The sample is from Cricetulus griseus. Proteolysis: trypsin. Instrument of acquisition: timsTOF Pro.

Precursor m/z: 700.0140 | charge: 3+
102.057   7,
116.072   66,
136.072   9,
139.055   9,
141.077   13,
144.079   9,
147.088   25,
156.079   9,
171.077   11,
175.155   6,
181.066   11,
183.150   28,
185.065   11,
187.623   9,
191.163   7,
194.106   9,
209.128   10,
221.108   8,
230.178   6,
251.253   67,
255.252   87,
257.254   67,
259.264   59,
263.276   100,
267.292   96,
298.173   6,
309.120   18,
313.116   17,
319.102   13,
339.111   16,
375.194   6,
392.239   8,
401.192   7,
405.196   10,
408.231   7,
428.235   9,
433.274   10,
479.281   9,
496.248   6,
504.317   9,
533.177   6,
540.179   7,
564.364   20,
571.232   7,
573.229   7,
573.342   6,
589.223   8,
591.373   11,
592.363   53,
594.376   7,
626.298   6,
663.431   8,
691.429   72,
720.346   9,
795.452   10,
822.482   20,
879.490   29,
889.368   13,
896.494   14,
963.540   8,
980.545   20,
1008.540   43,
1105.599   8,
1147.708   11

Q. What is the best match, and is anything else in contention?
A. [TMTpro]-SSIVMGEPISQSSSNSSP - secure

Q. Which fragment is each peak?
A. imm E at 102.057 | y(1) at 116.072 | b(1) at 392.239 | b(2) at 479.281 | a(3) at 564.364 | b(3) at 592.363 | b(4) at 691.429 | b(5) at 822.482 | b(6) at 879.490 | a(7) at 980.545 | b(7) at 1008.540 | b(8) at 1105.599